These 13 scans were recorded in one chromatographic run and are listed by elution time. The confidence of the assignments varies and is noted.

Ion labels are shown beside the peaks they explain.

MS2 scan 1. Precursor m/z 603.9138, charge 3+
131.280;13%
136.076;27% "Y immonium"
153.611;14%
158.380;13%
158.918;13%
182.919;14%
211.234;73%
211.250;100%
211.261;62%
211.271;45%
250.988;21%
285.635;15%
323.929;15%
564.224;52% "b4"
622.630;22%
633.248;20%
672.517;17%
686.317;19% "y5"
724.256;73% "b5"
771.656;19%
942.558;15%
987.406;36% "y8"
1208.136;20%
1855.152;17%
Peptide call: RM(+15.99)MEC(+57.02)VDGEYQTM(+15.99)K
Est. probability: 0.55
Close rivals: RMM(+15.99)EC(+57.02)VDGEYQTM(+15.99)K (0.35)
Localization is not certain.

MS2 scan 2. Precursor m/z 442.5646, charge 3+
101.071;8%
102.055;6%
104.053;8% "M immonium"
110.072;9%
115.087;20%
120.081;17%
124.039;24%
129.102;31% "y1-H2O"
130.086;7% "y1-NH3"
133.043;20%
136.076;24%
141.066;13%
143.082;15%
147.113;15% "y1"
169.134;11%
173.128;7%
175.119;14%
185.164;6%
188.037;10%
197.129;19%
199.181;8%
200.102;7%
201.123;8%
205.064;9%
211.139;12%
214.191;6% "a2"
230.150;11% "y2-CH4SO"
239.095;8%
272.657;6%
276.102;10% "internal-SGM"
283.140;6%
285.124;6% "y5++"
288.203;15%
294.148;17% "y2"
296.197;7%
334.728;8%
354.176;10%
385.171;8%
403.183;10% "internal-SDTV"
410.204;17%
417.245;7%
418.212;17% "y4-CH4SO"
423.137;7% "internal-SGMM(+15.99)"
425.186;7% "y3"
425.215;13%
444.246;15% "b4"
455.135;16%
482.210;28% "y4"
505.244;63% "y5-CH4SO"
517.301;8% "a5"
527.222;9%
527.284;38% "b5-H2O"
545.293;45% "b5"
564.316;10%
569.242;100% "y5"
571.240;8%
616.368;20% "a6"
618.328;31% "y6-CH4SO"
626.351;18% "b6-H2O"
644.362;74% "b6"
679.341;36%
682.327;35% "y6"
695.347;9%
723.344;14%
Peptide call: KLSDTVISGMM(+15.99)K
Est. probability: 0.95
Close rivals: nothing close

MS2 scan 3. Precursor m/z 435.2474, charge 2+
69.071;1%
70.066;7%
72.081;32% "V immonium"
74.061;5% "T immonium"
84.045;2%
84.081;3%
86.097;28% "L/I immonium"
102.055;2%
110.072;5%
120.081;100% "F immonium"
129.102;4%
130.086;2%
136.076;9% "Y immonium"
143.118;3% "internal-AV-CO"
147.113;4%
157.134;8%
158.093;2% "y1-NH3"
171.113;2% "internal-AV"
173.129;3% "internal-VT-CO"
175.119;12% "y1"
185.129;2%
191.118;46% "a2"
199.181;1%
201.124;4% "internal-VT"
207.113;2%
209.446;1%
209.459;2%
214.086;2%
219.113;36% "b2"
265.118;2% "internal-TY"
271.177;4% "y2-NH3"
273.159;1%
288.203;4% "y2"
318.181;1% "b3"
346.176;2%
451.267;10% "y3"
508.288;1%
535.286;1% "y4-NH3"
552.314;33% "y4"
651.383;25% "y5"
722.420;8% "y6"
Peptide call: FAVTYLR
Est. probability: 0.99
Close rivals: nothing close

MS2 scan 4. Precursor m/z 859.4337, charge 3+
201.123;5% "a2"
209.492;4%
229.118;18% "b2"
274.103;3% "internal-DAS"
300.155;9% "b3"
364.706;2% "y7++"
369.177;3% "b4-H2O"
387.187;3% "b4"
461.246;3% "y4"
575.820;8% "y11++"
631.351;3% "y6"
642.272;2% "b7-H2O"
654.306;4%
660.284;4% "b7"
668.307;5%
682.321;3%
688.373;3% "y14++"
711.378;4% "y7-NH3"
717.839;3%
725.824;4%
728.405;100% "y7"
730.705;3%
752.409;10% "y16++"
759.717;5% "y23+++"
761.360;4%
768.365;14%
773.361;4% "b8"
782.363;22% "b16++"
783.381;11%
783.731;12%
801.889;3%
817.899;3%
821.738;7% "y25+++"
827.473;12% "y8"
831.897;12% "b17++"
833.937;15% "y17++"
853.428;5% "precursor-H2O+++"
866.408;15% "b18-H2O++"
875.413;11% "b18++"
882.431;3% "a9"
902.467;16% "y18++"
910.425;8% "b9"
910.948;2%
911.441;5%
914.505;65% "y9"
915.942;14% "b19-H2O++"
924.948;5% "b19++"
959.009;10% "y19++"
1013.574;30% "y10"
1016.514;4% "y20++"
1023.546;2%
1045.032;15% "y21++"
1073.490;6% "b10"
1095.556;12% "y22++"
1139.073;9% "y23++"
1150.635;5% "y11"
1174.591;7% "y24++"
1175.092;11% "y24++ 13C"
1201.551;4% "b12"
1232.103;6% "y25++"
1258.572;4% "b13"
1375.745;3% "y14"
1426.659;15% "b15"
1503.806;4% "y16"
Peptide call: IDASTGDLHYGAGPAHVSVPGLSQAR
Est. probability: 0.99
Close rivals: nothing close

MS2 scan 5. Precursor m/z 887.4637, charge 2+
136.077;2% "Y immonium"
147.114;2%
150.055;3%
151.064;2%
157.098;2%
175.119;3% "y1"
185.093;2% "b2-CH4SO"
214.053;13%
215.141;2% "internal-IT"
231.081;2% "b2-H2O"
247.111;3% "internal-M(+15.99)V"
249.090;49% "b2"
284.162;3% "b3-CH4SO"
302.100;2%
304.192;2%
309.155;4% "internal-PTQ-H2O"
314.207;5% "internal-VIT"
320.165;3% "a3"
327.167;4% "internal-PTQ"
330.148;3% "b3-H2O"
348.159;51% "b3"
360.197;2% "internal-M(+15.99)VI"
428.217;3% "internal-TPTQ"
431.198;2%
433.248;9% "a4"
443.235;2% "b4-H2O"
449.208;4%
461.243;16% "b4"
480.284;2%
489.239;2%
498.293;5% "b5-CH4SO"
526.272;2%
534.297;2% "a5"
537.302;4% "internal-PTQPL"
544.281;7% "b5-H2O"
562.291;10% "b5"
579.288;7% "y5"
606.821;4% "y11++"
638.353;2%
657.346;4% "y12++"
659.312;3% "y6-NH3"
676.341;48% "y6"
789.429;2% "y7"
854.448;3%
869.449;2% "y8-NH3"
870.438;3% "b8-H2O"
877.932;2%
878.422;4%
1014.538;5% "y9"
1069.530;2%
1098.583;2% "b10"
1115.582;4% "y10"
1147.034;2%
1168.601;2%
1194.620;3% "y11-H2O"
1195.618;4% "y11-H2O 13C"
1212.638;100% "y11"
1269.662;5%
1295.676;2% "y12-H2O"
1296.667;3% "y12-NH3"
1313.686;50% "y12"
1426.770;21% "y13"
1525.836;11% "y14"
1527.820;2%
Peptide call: TM(+15.99)VITPTQPLPPGSYR
Est. probability: 0.99
Close rivals: nothing close

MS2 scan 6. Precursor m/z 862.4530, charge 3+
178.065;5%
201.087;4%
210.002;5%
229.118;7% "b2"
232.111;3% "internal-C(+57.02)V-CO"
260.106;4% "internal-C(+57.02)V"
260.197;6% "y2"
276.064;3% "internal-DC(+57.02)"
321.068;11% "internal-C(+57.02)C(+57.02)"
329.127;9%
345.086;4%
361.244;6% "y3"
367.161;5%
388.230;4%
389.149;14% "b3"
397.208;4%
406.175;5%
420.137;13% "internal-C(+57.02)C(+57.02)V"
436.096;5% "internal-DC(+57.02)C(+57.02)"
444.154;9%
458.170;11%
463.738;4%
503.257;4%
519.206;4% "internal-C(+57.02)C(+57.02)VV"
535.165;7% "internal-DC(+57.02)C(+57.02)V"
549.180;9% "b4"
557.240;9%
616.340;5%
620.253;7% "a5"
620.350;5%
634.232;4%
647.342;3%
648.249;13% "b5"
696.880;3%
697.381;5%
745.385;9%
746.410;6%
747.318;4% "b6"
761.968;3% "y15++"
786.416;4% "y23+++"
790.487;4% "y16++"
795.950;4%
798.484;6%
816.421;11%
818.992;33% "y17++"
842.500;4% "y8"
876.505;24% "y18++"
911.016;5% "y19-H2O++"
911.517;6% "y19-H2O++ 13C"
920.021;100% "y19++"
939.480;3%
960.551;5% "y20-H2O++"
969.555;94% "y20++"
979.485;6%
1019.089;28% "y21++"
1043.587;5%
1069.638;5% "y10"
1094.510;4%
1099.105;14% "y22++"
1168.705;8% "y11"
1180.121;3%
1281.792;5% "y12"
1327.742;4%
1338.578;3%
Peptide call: LDC(+57.02)C(+57.02)VVSDGGGALIVARPEIAATLK
Est. probability: 0.99
Close rivals: nothing close

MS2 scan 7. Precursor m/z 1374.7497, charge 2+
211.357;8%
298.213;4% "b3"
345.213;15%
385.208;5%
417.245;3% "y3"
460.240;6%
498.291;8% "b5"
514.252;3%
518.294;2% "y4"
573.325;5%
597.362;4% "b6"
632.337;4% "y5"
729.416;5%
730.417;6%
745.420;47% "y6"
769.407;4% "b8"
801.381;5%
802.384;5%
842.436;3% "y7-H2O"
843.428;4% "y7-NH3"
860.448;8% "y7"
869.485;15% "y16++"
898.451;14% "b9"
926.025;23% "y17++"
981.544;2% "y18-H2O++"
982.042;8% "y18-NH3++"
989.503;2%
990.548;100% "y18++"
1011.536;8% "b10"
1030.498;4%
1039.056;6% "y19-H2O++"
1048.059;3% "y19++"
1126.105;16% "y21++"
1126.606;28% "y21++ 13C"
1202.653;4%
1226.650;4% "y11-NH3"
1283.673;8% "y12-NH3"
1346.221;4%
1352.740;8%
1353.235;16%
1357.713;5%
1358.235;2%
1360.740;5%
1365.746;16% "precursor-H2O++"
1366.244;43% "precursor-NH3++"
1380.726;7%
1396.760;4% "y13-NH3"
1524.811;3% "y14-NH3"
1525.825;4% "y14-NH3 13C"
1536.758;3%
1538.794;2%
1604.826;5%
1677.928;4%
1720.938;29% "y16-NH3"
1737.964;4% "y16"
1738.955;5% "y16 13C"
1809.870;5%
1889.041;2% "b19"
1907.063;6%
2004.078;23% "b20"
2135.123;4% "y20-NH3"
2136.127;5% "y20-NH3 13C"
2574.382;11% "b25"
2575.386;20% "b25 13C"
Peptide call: AIIAEVGDEIPVQLGGGIRDLNTIER
Est. probability: 0.99
Close rivals: nothing close

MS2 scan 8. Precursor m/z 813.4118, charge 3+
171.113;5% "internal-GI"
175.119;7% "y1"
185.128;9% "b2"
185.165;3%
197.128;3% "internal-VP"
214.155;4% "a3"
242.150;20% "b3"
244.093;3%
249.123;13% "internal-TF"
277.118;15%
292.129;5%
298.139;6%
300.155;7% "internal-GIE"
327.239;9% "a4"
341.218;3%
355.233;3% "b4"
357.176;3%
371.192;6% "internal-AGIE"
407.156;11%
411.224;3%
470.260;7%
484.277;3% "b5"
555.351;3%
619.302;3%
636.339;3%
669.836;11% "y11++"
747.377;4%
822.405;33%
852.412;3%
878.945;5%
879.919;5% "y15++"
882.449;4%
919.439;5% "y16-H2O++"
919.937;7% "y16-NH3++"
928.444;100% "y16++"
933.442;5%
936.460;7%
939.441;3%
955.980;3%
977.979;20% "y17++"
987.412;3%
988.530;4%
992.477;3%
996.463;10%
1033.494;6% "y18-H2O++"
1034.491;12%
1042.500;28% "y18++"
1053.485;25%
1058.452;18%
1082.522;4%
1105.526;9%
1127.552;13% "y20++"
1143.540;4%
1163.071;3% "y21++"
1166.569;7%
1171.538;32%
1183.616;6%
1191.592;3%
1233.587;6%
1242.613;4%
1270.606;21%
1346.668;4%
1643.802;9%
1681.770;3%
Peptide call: LAGIEVPSFADTETTFAELRDR
Est. probability: 0.90
Close rivals: nothing close

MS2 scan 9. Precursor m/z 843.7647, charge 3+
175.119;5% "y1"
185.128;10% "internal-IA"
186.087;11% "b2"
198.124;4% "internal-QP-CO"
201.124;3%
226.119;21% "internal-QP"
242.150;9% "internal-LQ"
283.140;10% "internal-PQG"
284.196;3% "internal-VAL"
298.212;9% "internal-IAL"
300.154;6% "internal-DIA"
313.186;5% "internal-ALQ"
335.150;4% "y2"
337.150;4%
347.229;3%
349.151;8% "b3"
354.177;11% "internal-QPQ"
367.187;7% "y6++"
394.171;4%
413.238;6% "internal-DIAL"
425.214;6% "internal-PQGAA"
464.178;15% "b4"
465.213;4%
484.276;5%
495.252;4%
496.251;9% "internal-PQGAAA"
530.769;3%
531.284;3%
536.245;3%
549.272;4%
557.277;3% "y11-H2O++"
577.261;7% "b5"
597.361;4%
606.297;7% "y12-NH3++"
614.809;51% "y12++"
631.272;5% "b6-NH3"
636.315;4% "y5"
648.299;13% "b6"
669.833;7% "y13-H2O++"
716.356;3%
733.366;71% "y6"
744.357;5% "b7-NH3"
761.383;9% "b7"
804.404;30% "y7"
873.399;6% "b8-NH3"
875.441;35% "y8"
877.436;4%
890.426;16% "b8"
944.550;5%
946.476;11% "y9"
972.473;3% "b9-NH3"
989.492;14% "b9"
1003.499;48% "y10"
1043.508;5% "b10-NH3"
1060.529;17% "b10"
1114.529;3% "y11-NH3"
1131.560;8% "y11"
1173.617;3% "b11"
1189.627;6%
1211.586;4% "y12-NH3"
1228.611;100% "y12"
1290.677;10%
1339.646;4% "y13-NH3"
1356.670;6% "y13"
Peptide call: NAYDIALEVALQPQGAAAPSTIC(+57.02)R
Est. probability: 0.99
Close rivals: nothing close

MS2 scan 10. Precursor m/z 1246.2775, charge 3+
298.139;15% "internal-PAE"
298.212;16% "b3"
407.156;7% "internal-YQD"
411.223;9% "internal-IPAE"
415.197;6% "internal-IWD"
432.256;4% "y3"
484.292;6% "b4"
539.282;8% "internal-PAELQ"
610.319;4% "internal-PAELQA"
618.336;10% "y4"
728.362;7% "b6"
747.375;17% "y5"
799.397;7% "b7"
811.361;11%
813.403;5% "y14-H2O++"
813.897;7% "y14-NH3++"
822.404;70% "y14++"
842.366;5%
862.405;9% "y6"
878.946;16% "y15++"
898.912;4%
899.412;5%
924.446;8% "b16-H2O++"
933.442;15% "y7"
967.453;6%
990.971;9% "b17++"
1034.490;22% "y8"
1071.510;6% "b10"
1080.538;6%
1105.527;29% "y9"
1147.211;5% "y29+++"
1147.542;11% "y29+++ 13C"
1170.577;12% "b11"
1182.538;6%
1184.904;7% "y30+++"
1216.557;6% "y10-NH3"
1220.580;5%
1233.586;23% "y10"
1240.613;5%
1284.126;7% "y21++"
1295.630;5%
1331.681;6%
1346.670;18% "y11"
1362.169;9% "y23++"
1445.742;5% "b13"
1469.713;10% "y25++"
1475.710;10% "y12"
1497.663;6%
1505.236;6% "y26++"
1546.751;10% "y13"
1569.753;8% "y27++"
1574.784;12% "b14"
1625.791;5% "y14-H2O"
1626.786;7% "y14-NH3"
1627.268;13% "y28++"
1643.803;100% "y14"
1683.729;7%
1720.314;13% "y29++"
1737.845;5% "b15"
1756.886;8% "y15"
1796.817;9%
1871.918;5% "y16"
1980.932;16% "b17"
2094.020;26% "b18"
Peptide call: AIIWDEASQGVKFEYQDIPAELQATADEWREK
Est. probability: 0.99
Close rivals: nothing close

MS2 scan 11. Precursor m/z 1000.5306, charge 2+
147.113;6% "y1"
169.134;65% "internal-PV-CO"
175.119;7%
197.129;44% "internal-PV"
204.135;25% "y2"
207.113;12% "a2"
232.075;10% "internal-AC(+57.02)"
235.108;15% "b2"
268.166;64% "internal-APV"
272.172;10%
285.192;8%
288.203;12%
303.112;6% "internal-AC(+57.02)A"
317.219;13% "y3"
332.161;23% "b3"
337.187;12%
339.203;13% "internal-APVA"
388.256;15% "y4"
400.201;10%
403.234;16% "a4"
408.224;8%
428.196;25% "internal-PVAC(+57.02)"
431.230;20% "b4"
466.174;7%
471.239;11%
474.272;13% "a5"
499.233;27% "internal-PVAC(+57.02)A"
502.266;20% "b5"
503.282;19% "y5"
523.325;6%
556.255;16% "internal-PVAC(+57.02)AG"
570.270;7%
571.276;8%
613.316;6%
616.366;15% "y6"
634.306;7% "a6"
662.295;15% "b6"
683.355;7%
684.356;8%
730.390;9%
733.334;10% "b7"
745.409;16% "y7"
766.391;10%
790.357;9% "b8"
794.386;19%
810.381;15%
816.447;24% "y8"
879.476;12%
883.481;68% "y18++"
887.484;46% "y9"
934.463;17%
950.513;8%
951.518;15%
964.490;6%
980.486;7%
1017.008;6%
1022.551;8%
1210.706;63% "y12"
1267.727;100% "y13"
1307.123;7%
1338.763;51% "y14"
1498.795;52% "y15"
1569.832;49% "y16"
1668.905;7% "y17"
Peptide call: YAPVAC(+57.02)AGPLLAAEIDALGK
Est. probability: 0.99
Close rivals: nothing close

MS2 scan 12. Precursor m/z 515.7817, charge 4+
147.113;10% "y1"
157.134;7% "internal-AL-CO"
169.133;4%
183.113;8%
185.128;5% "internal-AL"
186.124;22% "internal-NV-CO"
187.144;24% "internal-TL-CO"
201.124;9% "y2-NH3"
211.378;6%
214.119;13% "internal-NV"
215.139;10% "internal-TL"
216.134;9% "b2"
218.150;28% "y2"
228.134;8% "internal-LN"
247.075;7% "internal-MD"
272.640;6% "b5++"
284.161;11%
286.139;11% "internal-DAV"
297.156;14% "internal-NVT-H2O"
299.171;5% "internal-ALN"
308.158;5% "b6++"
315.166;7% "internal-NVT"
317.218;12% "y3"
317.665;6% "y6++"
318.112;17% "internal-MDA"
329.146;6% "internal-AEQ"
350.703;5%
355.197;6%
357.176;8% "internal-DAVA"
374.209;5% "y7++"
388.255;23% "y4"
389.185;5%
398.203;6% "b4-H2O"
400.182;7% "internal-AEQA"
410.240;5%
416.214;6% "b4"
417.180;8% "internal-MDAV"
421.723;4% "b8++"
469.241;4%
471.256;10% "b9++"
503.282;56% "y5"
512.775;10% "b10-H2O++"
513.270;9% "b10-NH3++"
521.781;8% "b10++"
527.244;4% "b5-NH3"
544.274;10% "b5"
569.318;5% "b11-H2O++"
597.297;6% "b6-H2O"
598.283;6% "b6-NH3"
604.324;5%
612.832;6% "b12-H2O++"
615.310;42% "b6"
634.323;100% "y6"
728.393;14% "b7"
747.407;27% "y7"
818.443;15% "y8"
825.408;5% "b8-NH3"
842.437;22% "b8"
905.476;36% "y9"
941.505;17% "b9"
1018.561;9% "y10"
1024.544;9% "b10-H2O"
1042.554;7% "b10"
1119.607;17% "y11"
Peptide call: SKAEQALNVTLSAIMDAVAK
Est. probability: 0.99
Close rivals: nothing close

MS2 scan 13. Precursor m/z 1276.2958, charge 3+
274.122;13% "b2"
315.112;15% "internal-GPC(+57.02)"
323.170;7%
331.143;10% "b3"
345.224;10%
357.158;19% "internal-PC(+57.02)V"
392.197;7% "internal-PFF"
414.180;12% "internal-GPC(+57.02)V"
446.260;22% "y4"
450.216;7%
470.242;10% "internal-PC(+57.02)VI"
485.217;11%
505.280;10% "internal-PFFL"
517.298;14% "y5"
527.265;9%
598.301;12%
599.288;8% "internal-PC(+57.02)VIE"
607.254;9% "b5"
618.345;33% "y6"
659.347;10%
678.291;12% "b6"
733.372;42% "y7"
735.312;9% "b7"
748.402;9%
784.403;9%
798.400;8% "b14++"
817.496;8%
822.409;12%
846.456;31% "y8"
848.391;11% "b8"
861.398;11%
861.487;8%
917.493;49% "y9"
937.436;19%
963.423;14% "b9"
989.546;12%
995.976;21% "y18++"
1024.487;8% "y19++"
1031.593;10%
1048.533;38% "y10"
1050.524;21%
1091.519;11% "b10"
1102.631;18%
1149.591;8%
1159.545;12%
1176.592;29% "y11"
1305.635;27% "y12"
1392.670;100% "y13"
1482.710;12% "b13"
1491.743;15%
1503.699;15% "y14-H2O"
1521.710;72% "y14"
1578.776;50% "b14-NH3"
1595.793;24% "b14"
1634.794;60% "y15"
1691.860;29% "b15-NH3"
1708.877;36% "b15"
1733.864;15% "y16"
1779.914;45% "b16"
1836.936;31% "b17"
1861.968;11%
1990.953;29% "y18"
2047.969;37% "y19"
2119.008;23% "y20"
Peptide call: LC(+57.02)GFEAGLDKPFFLIAGPC(+57.02)VIESEQMALDTAGELK
Est. probability: 0.99
Close rivals: nothing close

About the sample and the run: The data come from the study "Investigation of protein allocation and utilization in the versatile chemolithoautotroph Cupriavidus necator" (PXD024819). Sample source (organism): Cupriavidus necator H16. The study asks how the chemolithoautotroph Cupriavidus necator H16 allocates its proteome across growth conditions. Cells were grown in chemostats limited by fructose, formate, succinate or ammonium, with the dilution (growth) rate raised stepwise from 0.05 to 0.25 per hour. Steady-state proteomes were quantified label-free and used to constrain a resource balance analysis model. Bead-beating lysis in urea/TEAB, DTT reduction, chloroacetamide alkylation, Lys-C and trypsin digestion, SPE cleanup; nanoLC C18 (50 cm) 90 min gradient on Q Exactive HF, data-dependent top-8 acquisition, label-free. Experimental condition: strain: H16 (DSM 428); genome: GCA_000009285.2; material: whole cells; setting: chemostat steady state; medium: minimal medium, ammonium limitation (fructose carbon source); dilution rate: 0.20 per hour. Enzymatic digestion was performed using trypsin. Instrument and fragmentation method: Q Exactive HF, HCD.